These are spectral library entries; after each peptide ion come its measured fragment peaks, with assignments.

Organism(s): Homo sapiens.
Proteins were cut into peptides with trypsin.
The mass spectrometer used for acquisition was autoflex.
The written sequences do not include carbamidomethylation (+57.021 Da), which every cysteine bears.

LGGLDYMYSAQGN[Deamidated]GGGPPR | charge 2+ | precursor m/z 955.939
BEGIN PEAKS
  245.126 Th / 21
  306.116 Th / 24
  313.219 Th / 21
  333.140 Th / 25
  334.197 Th / 24
  346.114 Th / 32
  456.241 Th / 42 "b5"
  473.227 Th / 24
  540.288 Th / 56 "y6"
  565.253 Th / 26
  619.306 Th / 63 "b6"
  627.219 Th / 29
  646.223 Th / 27
  671.818 Th / 26
  674.351 Th / 67
  675.262 Th / 23
  676.349 Th / 22
  704.277 Th / 24
  712.334 Th / 55 "y8"
  730.355 Th / 26
  732.377 Th / 24
  739.377 Th / 30
  743.365 Th / 23
  750.343 Th / 72 "b7"
  769.388 Th / 22
  786.828 Th / 23
  787.320 Th / 25
  801.303 Th / 22
  831.386 Th / 25
  834.409 Th / 34
  840.381 Th / 22 "y9"
  840.909 Th / 43
  870.883 Th / 28 "y17²⁺"
  874.420 Th / 23
  877.390 Th / 23
  895.795 Th / 22
  899.889 Th / 23
  909.384 Th / 21
  911.437 Th / 51 "y10"
  911.454 Th / 22
  914.411 Th / 35
  915.408 Th / 73
  926.899 Th / 28
  930.432 Th / 38
  939.424 Th / 26
  944.513 Th / 29
  946.905 Th / 31
  947.434 Th / 38 "parent-NH3²⁺"
  947.954 Th / 29
  948.372 Th / 21
  948.896 Th / 26
  949.013 Th / 35
  957.558 Th / 44
  957.718 Th / 40
  958.509 Th / 24
  998.473 Th / 72 "y11"
  999.460 Th / 28
  1000.443 Th / 58 "b9"
  1030.535 Th / 26
  1104.476 Th / 22
  1161.519 Th / 100 "y12"
  1209.241 Th / 23
  1339.591 Th / 22
  1438.666 Th / 25
END PEAKS
Posterior probability: 98%

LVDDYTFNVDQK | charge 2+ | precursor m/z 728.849
BEGIN PEAKS
  201.125 Th / 12
  213.158 Th / 13 "b2"
  245.079 Th / 10
  253.094 Th / 18
  331.136 Th / 10
  343.157 Th / 14 "VDQ internal"
  363.165 Th / 17 "TFN internal"
  373.166 Th / 10 "y3-NH3"
  390.196 Th / 46 "y3"
  391.192 Th / 10
  397.165 Th / 12
  399.235 Th / 10
  412.249 Th / 9
  427.227 Th / 17
  443.210 Th / 19 "b4"
  457.247 Th / 10
  472.252 Th / 11
  489.260 Th / 11 "y4"
  490.262 Th / 15
  493.190 Th / 11 "VDDY internal"
  515.736 Th / 12
  566.822 Th / 10
  574.790 Th / 10
  576.226 Th / 14
  588.273 Th / 12 "b5-H2O"
  603.303 Th / 61 "y5"
  606.271 Th / 33 "b5"
  608.247 Th / 12
  622.357 Th / 10
  630.342 Th / 13
  630.356 Th / 16
  646.375 Th / 19
  671.336 Th / 14
  672.305 Th / 11 "y11²⁺"
  707.313 Th / 13 "b6"
  720.338 Th / 15 "parent-NH3²⁺"
  720.382 Th / 10
  720.895 Th / 12
  721.389 Th / 38
  730.841 Th / 11
  750.377 Th / 48 "y6"
  799.413 Th / 12
  800.405 Th / 10
  830.460 Th / 10
  851.424 Th / 100 "y7"
  855.342 Th / 11
  885.433 Th / 15
  887.443 Th / 13
  945.536 Th / 10
  947.446 Th / 11
  1000.530 Th / 10
  1014.483 Th / 40 "y8"
  1031.555 Th / 12
  1031.581 Th / 10
  1032.583 Th / 10
  1033.563 Th / 13
  1129.529 Th / 16 "y9"
  1130.514 Th / 21
  1130.656 Th / 11
  1159.612 Th / 10
  1226.529 Th / 12 "y10-H2O"
  1244.543 Th / 99 "y10"
  1246.568 Th / 12
  1344.613 Th / 11
END PEAKS
Posterior probability: 99%

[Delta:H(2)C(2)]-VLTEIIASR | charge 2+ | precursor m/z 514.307
BEGIN PEAKS
  196.129 Th / 3
  201.103 Th / 4
  231.095 Th / 1 "TE internal"
  239.177 Th / 3 "b2"
  251.177 Th / 2
  260.188 Th / 1
  315.173 Th / 1 "y3-H2O"
  322.205 Th / 3
  333.189 Th / 2 "y3"
  338.201 Th / 3
  340.229 Th / 2 "b3"
  344.179 Th / 11 "LTE internal"
  352.185 Th / 2
  370.188 Th / 1
  379.184 Th / 2
  399.261 Th / 2
  401.168 Th / 3
  419.291 Th / 1
  423.257 Th / 2
  431.207 Th / 3
  446.269 Th / 10 "y4"
  447.283 Th / 2
  449.464 Th / 1
  456.768 Th / 2
  469.265 Th / 5 "b4"
  488.232 Th / 2
  503.230 Th / 3
  525.336 Th / 1
  559.355 Th / 22 "y5"
  560.350 Th / 2
  560.365 Th / 2
  560.611 Th / 2
  562.024 Th / 2
  637.339 Th / 4
  655.327 Th / 2
  661.367 Th / 1
  665.308 Th / 2
  676.455 Th / 2
  685.364 Th / 2
  688.398 Th / 21 "y6"
  691.830 Th / 1
  702.381 Th / 3
  714.382 Th / 2
  717.375 Th / 1
  741.422 Th / 3
  745.405 Th / 1
  746.431 Th / 2
  771.431 Th / 10 "y7-H2O"
  774.429 Th / 2
  789.443 Th / 100 "y7"
  789.521 Th / 2
  791.398 Th / 1
  791.443 Th / 7
  791.478 Th / 2
  805.440 Th / 1
  823.467 Th / 2
  884.526 Th / 1 "y8-H2O"
  885.517 Th / 3 "y8-NH3"
  896.494 Th / 1
  902.522 Th / 2 "y8"
  902.543 Th / 3
  903.518 Th / 4
  910.516 Th / 2
  1101.552 Th / 1
END PEAKS
Posterior probability: 85%